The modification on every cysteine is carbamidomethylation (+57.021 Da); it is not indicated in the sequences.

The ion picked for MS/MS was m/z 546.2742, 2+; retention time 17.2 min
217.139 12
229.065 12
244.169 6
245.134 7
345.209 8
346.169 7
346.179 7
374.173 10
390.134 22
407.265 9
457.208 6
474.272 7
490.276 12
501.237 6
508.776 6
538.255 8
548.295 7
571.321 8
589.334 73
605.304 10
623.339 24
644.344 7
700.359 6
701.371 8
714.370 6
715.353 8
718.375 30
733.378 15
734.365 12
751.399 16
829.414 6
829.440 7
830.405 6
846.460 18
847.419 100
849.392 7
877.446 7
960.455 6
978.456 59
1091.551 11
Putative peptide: LMEEPFTPK
Certainty: 0.99
Molecular formula: C50H78N10O15S; Share of listed intensity explained: 61%; Backbone bonds with an ion: 6 of 8; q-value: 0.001; From protein: Elongation factor G (fusA, B2UMU2); Residues: 253-261; Peptide ends: one end was not made by the enzyme
Explained peaks:
m/z 847.42: y7
m/z 589.33: y5
m/z 978.46: y8
m/z 718.38: y6
m/z 390.13: internal MEE
m/z 217.14: a2
m/z 374.17: b3
m/z 571.32: y5-H2O
m/z 345.21: y3
m/z 474.27: y4-H2O
m/z 245.13: b2
m/z 346.18: a3
m/z 960.46: y8-H2O
m/z 244.17: y2
m/z 700.36: y6-H2O
m/z 829.41: y7-H2O

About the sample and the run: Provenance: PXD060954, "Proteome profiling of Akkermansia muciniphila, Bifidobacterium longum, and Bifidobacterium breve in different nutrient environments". Derived from Akkermansia muciniphila ATCC BAA-835. Conditions of this sample: strain: ATCC BAA-835; treatment: monoculture; medium: BHI base medium; material: cell pellet; time: 24 h. Peptides were generated by digestion with trypsin. Tandem mass spectra were obtained on timsTOF Pro.